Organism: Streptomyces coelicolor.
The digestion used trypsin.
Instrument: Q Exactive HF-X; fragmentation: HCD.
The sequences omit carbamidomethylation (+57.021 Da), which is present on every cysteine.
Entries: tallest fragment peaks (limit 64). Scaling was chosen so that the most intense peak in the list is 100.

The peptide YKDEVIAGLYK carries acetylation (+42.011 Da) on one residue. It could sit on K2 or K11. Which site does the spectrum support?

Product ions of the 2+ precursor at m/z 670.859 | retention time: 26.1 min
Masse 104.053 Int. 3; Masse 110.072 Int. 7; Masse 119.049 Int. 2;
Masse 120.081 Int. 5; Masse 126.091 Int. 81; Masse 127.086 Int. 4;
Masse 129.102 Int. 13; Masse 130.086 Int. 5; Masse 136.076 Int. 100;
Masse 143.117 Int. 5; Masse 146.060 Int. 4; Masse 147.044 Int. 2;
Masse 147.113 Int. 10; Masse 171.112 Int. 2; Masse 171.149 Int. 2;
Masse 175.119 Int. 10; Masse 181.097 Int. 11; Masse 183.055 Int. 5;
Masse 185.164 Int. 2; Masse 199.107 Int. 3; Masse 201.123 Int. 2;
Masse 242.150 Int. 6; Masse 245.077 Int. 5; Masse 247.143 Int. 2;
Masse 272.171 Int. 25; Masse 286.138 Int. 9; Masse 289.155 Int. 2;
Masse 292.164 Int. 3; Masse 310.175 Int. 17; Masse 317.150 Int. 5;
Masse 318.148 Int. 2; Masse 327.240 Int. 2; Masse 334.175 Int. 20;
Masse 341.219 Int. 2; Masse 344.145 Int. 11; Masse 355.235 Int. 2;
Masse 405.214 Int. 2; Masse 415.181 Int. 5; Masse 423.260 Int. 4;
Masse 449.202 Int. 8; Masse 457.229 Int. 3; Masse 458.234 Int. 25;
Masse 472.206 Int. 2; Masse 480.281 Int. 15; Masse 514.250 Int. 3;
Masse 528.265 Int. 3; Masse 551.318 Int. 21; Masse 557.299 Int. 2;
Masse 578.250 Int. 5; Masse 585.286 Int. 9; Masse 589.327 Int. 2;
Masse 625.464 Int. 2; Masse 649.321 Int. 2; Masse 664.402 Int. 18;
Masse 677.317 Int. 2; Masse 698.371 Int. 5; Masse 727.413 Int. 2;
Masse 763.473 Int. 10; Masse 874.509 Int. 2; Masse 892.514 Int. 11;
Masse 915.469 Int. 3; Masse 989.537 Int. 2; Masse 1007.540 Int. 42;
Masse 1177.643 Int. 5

Supporting ion data: b2 at 334.175, y5 at 551.318 and y9 at 1007.540. Fit: K2, not K11. The position is K2, as in YK(ac)DEVIAGLYK.

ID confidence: 0.99
Fragment ions: 126.091 is immonium K(ac)-NH3 | 129.102 is y1-H2O | 130.086 is y1-NH3 | 136.076 is immonium Y | 143.117 is immonium K(ac) | 147.113 is y1 | 171.112 is internal GL | 242.150 is internal IAG | 245.077 is internal DE | 286.138 is internal K(ac)D | 292.164 is y2-H2O | 310.175 is y2 | 317.150 is b2-NH3 | 334.175 is b2 | 341.219 is internal VIAG | 344.145 is internal DEV | 355.235 is internal IAGL | 405.214 is internal AGLY | 415.181 is internal K(ac)DE | 423.260 is y3 | 449.202 is b3 | 457.229 is internal DEVI | 480.281 is y4 | 514.250 is internal K(ac)DEV | 551.318 is y5 | 578.250 is b4 | 589.327 is y10++ | 649.321 is a5 | 664.402 is y6 | 677.317 is b5 | 763.473 is y7 | 874.509 is y8-H2O | 892.514 is y8 | 989.537 is y9-H2O | 1007.540 is y9 | 1177.643 is y10